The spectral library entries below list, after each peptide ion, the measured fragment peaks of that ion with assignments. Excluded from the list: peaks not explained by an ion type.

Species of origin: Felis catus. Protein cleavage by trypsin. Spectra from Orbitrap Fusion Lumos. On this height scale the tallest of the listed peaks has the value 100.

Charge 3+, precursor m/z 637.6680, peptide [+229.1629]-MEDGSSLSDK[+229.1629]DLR
175.118 17 y(1)
230.169 27 cleaved tag
271.175 5 y(2)-17
288.202 100 y(2)
361.210 6 b(1)
380.747 7 y(4)^2
473.290 11 DK[+229.1629] internal
490.251 8 b(2)
605.277 20 b(3)
631.662 7 prec-18^3
653.858 17 y(10)^2
675.347 6 SDK[+229.1629]D internal
749.328 5 b(5)
775.893 4 y(12)^2
776.398 7 y(12)^2 iso1
812.396 85 b(11)^2
836.360 8 b(6)
1151.499 10 b(9)
Confidence: high, 99%

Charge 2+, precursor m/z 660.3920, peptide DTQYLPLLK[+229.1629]
101.070 15 imm(Q)
136.075 8 imm(Y)
183.149 4 LP-28 internal
189.086 2 a(2)
199.070 9 b(2)-18
211.143 4 LP internal
212.102 3 TQ-18 internal
217.081 4 b(2)
230.113 3 TQ internal
230.169 23 cleaved tag
264.133 5 QY-28 internal
292.128 3 QY internal
327.129 19 b(3)-18
345.139 20 b(3)
376.274 30 y(1)
489.358 19 y(2)
508.202 11 b(4)
602.442 7 y(3)
699.494 100 y(4)
812.579 11 y(5)
975.639 4 y(6)
Confidence: high, 99%

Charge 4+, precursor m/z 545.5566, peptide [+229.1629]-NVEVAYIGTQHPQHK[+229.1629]
110.071 9 imm(H)
136.075 52 imm(Y)
230.169 8 cleaved tag
344.212 8 b(1)
369.725 14 y(4)^2
376.274 14 y(1)
415.285 5 a(2)
424.192 9 GTQH internal
438.255 14 y(5)^2
443.280 19 b(2)
493.772 5 y(6)-17^2
513.333 20 y(2)
552.807 8 y(7)^2
572.321 89 b(3)
581.318 100 y(8)^2
628.855 6 y(9)-18^2
637.861 47 y(9)^2
641.392 6 y(3)
643.396 6 a(4)
671.390 67 b(4)
710.387 4 y(10)-18^2
714.432 4 a(5)
719.392 27 y(10)^2
738.444 82 y(4)
742.427 90 b(5)
754.910 13 y(11)^2
875.502 4 y(5)
877.495 5 a(6)
905.490 30 b(6)
Confidence: high, 99%